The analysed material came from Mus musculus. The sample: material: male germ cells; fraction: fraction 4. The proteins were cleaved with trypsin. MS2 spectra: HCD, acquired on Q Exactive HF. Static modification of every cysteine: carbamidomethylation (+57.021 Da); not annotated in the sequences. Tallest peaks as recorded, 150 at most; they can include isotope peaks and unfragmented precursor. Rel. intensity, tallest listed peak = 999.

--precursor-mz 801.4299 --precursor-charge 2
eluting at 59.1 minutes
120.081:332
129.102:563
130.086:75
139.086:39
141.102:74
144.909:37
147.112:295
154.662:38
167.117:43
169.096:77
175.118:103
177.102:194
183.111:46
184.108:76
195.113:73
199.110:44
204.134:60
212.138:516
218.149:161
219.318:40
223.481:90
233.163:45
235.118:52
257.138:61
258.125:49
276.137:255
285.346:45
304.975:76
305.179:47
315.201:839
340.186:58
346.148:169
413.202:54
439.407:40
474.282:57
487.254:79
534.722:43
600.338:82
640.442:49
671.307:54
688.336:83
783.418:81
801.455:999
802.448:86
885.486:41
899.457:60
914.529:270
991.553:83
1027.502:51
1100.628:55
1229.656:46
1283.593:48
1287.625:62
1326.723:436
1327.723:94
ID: KM[Oxidation]PESVPLEFIPAK
Match probability: 0.99
Monoisotopic mass: 1600.8535 Da
Error: -5.1 ppm
Share of listed intensity explained: 60%
Backbone bonds with an ion: 8 of 13
Protein match: Nucleolar complex protein 4 homolog (Noc4l, Q8BHY2)
Residues: 486-499
Protein's organism: Mus musculus
Observed mass: 1600.845 Da
Stretches of unproven order: K1-M2, S5-V6, P7-E9, F10-I11
Ions assigned:
120.08 → F immonium
129.10 → y1-H2O
130.09 → y1-NH3
141.10 → internal-PA-CO
147.11 → y1
169.10 → internal-PA
212.14 → b2-CH4SO
218.15 → y2
258.13 → b2-H2O
276.14 → b2
315.20 → y3
340.19 → internal-PLE
413.20 → internal-PESV
487.25 → internal-PLEF
600.34 → internal-PLEFI
671.31 → b6-NH3
688.34 → b6
914.53 → y8
1027.50 → b9
1100.63 → y10
1229.66 → y11
1326.72 → y12
1327.72 → y12 13C